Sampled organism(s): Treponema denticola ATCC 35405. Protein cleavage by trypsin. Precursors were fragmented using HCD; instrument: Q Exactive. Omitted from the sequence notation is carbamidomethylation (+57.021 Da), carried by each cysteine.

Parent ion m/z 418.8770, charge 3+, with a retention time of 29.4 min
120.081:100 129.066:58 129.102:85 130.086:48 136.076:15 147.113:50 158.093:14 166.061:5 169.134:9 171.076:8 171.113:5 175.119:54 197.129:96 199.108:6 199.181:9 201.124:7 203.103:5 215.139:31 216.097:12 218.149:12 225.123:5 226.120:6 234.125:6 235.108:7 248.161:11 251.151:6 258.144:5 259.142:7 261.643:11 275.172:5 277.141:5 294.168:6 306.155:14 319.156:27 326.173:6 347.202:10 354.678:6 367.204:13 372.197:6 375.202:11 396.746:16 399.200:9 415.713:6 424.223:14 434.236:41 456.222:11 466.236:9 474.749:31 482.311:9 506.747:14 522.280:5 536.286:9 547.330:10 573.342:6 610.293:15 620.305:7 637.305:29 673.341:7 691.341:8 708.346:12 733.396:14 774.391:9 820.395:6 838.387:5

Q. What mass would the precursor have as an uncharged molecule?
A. It comes to 1253.609 Da, via (m/z − 1.00728) × 3.

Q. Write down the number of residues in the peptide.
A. A total of 10 residues.

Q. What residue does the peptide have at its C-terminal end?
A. K, that is, lysine.

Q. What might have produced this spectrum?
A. EITNFREM(+15.99)AK
Estimated probability: 99%

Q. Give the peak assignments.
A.
Imm-F: 120.081
y1-H2O+: 129.102
y1-NH3+: 130.086
y1+: 147.113
y2-NH3+: 201.124
a2+: 215.139
y2+: 218.149
b2-H2O+: 225.123
b3-H2O+: 326.173
y6-CH4SO++: 367.204
b6-H2O++: 372.197
y6++: 399.200
y7-CH4SO++: 424.223
y7++: 456.222
y8-CH4SO++: 474.749
y8++: 506.747
y6-CH4SO+: 733.396
Likely also present: HRVEDALSATR (3+, m/z 418.89): y1+ 175.119, b2+ 294.168, y3+ 347.202, y4+ 434.236, b4+ 522.280, b5+ 637.305